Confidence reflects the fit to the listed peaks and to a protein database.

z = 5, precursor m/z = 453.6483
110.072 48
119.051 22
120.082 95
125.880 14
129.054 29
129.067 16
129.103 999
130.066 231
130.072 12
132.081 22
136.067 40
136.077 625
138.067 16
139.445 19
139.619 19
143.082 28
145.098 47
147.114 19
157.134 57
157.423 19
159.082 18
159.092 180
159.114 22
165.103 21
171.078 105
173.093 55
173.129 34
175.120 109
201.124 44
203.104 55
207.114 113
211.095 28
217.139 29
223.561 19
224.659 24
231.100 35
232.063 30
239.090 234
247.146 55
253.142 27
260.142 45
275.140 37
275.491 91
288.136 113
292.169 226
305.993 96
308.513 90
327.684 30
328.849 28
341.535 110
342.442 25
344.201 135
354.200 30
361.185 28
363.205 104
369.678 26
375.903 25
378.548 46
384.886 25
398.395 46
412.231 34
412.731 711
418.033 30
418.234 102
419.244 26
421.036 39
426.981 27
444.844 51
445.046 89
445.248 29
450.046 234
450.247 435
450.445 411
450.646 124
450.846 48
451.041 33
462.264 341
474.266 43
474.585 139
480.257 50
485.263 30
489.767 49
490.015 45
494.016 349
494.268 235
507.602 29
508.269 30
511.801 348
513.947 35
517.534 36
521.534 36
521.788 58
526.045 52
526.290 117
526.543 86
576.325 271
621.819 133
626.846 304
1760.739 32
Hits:
* YKSFKATWTEVVHINRER (secure, 99%)
Theoretical neutral mass: 2263.1862 Da
Mass error: +8.3 ppm
Bond coverage: 12 of 17
Protein's organism: Homo sapiens
Residues the ladder does not order: S3-K5, I14-E17
Fragment assignments:
m/z 110.07: imm H
m/z 120.08: imm F
m/z 136.08: imm Y
m/z 145.10: int AT-CO
m/z 159.09: imm W
m/z 173.09: int AT
m/z 175.12: y1
m/z 203.10: int TE-CO
m/z 231.10: int TE
m/z 260.14: int TW-CO
m/z 275.14: b2-NH3
m/z 275.49: y6³⁺
m/z 288.14: int TW
m/z 292.17: b2
m/z 308.51: y7³⁺
m/z 327.68: b5²⁺
m/z 341.54: y8³⁺
m/z 344.20: y5²⁺
m/z 354.20: b6-H2O²⁺
m/z 361.19: b3-H2O
m/z 363.21: b6²⁺
m/z 412.73: y6²⁺
m/z 418.23: y10³⁺
m/z 421.04: y17⁵⁺
m/z 450.05: prec-H2O⁵⁺
m/z 450.25: prec-NH3⁵⁺
m/z 450.45: prec-NH3⁵⁺ M+1
m/z 450.65: prec-NH3⁵⁺ M+2
m/z 450.85: prec-NH3⁵⁺ M+3
m/z 462.26: y7²⁺
m/z 480.26: y11³⁺
m/z 508.27: b4-H2O
m/z 511.80: y8²⁺
m/z 513.95: y12³⁺
m/z 576.33: y9²⁺
m/z 621.82: b10²⁺
m/z 626.85: y10²⁺

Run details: The sample was prepared from Homo sapiens. Fragmentation type: HCD.